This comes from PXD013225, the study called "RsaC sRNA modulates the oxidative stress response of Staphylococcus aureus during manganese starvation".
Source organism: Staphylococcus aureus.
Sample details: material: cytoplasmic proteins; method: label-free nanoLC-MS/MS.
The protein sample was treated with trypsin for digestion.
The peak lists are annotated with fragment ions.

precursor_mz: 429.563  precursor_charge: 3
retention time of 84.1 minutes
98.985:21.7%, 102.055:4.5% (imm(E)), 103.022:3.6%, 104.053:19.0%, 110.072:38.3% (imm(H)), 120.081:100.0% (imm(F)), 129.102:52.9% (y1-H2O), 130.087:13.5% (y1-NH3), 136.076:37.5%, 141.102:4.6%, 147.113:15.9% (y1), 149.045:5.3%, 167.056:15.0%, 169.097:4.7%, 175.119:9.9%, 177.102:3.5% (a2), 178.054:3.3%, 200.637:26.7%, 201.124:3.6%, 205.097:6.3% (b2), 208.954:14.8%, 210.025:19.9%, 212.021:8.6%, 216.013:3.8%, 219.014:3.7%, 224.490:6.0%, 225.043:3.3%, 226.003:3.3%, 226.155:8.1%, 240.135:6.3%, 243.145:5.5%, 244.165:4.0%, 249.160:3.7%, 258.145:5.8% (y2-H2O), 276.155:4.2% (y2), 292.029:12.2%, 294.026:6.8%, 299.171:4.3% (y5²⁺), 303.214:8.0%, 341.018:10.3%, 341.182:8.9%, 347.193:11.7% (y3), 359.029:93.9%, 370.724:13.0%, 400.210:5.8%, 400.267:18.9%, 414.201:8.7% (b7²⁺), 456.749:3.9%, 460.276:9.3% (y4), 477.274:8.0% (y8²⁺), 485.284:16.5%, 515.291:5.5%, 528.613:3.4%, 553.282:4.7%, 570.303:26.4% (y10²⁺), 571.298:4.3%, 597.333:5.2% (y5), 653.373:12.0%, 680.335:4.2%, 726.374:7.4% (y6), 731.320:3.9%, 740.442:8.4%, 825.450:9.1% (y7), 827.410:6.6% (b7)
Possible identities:
1. FGEKVEHIAEK [0.99]
Molecular formula: C58H91N15O18 | Calculated monoisotopic mass: 1285.6667 Da | Bond coverage: 10 of 10 | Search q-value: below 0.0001 | Observed mass: 1285.667 Da | Residues whose order the peaks leave open: none